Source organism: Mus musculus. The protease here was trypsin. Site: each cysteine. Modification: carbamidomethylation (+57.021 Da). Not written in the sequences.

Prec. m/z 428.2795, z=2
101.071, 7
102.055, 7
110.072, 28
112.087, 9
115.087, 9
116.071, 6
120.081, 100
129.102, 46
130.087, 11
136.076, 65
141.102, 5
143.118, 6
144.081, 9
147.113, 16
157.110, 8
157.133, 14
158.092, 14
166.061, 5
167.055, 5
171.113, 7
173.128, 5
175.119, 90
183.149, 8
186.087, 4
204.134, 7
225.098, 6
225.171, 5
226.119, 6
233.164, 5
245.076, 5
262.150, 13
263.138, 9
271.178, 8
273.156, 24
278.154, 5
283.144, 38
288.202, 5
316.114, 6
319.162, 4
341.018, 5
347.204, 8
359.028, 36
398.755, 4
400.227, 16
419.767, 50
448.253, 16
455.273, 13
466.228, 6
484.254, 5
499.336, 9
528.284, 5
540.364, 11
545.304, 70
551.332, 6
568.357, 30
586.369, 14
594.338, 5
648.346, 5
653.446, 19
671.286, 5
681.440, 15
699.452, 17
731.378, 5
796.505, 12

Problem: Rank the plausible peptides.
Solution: {"RLANLIR": "99%"}

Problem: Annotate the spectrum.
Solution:
175.119	y1 +R
288.202	y2 +I
586.369	y5 +ANL
699.452	y6 +L
455.273	b4
568.357	b5 +L
681.440	b6 +I
157.110	y1-18
158.092	y1-17
271.178	y2-17
551.332	b5-17
540.364	a5
653.446	a6
419.767	precursor-17^2
112.087	imm. R-17